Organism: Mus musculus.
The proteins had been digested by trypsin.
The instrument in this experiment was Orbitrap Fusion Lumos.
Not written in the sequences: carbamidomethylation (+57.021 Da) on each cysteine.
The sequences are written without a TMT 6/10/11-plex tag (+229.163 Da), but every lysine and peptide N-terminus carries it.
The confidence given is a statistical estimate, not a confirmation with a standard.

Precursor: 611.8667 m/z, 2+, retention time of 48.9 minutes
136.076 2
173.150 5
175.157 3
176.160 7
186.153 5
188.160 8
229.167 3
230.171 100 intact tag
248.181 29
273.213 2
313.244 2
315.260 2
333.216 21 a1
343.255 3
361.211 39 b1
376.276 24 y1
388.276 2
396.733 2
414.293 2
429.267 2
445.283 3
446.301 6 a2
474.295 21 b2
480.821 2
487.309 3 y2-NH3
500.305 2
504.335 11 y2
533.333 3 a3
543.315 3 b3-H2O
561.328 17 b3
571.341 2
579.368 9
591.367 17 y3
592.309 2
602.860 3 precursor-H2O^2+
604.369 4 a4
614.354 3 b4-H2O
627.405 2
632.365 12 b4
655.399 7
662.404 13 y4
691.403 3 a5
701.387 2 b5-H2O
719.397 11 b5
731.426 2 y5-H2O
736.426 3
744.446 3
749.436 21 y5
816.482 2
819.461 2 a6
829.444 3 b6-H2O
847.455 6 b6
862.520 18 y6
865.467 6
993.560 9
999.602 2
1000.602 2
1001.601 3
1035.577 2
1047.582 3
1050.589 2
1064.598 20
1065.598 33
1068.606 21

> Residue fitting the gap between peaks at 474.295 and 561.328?
The two peaks differ by 87.033; this matches serine (S), residue mass 87.032.

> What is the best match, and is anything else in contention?
MLSASQK
ID confidence: near certain

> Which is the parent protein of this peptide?
Cytochrome c oxidase subunit 4 isoform 1, mitochondrial (Cox4i1, P19783), residues 54 to 60.